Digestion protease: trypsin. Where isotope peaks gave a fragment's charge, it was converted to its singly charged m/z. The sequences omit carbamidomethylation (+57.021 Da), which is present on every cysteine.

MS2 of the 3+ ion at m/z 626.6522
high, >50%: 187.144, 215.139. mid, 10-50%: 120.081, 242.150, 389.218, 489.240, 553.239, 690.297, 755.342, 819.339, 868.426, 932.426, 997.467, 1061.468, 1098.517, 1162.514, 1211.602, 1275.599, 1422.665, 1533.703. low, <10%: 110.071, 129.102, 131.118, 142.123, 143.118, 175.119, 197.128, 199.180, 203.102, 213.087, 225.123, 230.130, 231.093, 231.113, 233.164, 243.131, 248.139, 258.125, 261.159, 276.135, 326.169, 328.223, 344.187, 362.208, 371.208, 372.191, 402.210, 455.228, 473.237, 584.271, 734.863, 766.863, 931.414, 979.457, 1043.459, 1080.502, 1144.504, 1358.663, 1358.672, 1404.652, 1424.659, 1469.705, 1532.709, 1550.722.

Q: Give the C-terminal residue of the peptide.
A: Residue: arginine (R).

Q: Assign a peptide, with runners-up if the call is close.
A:
#1 TLIQFLTELEHSGM(ox)SR: 0.99

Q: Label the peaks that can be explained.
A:
175.119: y1
553.239: y5
690.297: y6
819.339: y7
932.426: y8
1061.468: y9
1162.514: y10
1275.599: y11
1422.665: y12
1550.722: y13
215.139: b2
328.223: b3
402.210: y4-CH4SO
489.240: y5-CH4SO
755.342: y7-CH4SO
868.426: y8-CH4SO
997.467: y9-CH4SO
1043.459: y9-H2O
1098.517: y10-CH4SO
1144.504: y10-H2O
1211.602: y11-CH4SO
1358.672: y12-CH4SO
1404.652: y12-H2O
1532.709: y13-H2O
1533.703: y13-NH3
766.863: y13-H2O++
197.128: b2-H2O
187.144: a2
233.164: FL-CO internal
242.150: IQ internal
248.139: QF-CO internal
261.159: FL internal
276.135: QF internal
362.208: FLT internal
389.218: IQF internal
110.071: Imm-H
120.081: Imm-F

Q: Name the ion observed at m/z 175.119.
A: Assignment for m/z 175.119: y1, i.e. the last residue (R), charge 1+.

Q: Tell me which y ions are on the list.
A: y1, y5, y6, y7, y8, y9, y10, y11, y12 and y13.

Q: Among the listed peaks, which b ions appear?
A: b2 and b3.